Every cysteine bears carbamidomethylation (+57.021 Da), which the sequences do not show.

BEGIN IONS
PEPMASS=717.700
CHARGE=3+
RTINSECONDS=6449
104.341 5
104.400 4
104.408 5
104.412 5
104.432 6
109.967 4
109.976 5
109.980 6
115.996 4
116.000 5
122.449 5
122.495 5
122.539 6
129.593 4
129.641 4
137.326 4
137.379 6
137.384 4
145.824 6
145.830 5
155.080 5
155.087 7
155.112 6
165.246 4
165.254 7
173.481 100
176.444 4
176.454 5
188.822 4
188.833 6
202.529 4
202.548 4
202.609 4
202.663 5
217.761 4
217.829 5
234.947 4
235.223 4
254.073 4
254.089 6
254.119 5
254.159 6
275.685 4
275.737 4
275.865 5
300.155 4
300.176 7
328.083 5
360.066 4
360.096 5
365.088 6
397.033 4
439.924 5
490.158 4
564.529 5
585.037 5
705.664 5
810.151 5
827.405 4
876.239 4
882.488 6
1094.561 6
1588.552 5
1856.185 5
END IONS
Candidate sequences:
1) VLADVISMGGNPDGEATLHVR - 60%
Ions assigned:
y4-NH3++: 254.159
y16++: 827.405
y8: 882.488
y10: 1094.561

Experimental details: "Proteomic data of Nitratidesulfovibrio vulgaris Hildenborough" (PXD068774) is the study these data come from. Origin (species): Nitratidesulfovibrio vulgaris str. Hildenborough. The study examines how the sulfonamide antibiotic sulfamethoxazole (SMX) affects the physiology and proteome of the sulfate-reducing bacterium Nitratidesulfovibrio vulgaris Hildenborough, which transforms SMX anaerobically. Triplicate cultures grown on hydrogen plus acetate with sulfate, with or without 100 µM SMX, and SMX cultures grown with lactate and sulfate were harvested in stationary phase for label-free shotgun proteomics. Conditions of this sample: strain: Hildenborough DSM 644; material: whole cell pellet; treatment: no sulfamethoxazole; dose: 0 µM; medium: hydrogen, acetate, sulfate; time: day 31, late stationary phase; extract: tryptic digest of crude extract. The proteins were cleaved with trypsin. Acquired on Orbitrap Fusion with HCD.